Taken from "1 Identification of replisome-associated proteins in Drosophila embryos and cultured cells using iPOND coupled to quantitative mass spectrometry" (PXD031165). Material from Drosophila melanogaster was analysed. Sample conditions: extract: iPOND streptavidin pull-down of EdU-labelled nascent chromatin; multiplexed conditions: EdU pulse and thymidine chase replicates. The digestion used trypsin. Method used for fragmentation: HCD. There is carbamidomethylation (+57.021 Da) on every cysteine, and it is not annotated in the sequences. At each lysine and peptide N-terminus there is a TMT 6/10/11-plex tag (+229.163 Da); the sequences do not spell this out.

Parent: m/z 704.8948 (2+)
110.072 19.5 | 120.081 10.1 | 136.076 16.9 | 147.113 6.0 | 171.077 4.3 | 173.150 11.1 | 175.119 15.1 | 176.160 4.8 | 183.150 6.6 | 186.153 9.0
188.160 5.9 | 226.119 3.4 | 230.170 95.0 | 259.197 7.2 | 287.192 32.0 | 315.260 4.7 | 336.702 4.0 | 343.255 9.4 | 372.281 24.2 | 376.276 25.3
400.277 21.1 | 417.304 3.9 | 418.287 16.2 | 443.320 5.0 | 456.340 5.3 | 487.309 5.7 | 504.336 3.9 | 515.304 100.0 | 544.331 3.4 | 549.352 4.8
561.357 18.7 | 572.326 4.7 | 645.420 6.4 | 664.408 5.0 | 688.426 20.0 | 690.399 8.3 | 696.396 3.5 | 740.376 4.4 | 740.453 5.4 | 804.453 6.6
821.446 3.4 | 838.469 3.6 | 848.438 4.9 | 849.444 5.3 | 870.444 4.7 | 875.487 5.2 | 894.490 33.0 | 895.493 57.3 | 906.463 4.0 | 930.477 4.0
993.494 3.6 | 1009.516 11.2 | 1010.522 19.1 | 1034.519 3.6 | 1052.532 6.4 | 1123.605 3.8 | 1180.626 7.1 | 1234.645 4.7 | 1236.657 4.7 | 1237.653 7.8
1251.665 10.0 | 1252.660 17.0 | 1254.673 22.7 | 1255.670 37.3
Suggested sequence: GLN(deam)GFEGQK
Estimated confidence: 0.99
Formula: C57[13C]8H103N13[15N]2O19
Precursor error: -0.9 ppm
Share of listed intensity explained: 49%
Residues the ladder does not order: none
Labelled peaks:
m/z 120.081: Imm-F
m/z 230.170: cleaved tag
m/z 259.197: a1
m/z 287.192: b1
m/z 336.702: y4-H2O^2
m/z 372.281: a2
m/z 376.276: y1
m/z 400.277: b2
m/z 487.309: a3
m/z 504.336: y2
m/z 515.304: b3
m/z 544.331: y3-NH3
m/z 561.357: y3
m/z 572.326: b4
m/z 690.399: y4
m/z 848.438: b6
m/z 849.444: b6+i
m/z 894.490: y6
m/z 1009.516: y7